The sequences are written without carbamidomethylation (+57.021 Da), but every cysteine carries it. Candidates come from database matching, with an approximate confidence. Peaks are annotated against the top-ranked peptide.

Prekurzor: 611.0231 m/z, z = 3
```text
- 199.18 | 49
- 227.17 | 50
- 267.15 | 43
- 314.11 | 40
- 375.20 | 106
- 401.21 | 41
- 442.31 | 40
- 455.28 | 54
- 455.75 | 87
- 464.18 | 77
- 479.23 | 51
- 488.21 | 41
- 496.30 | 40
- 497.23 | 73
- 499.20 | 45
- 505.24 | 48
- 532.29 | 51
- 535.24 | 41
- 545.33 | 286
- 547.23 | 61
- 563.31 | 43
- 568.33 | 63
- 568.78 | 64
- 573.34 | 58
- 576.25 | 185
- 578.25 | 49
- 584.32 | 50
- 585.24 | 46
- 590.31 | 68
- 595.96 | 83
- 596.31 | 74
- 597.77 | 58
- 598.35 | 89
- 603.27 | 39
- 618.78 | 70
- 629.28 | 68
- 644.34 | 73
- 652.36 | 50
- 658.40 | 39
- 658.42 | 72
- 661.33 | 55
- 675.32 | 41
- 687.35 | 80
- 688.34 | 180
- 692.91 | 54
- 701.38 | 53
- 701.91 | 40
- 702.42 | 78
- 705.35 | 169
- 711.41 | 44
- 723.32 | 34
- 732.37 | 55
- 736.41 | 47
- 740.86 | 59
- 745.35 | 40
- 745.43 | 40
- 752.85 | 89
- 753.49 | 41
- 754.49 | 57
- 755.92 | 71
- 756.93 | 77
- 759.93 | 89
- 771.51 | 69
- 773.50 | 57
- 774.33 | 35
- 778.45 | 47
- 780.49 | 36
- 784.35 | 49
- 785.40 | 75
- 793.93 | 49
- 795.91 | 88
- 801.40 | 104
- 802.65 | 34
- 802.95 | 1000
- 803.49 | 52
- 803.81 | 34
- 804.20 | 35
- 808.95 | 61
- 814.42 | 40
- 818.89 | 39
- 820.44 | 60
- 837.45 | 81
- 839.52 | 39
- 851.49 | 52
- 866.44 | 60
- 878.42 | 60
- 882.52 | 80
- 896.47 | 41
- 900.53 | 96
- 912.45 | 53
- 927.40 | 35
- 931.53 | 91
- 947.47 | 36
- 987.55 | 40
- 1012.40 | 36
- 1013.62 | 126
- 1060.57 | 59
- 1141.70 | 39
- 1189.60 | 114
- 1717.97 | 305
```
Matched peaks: 545.33 is y5, 658.42 is y6, 771.51 is y7, 900.53 is y8, 1013.62 is y9, 1141.70 is y10, 701.91 is y12(2+), 802.95 is y14(2+), 1717.97 is y15, 227.17 is b2, 931.53 is b8, 1060.57 is b9, 753.49 is y7-H2O, 882.52 is y8-H2O, 692.91 is y12-H2O(2+), 793.93 is y14-H2O(2+), 401.21 is b7-NH3(2+), 755.92 is b13-H2O(2+), 199.18 is a2, 455.28 is internal IELV, 464.18 is internal SDFN, 505.24 is internal DFNK
Assignment: LLSDFNKLELIELVGK
Confidence: 0.99
Modifications: none
Molecular formula: C85H143N19O25
Intensity explained: 37%
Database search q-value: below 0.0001

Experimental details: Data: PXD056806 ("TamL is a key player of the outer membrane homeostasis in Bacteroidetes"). Source species: Flavobacterium johnsoniae. Sample details: medium: CYE medium. Proteolysis: trypsin. Instrument used: timsTOF Pro.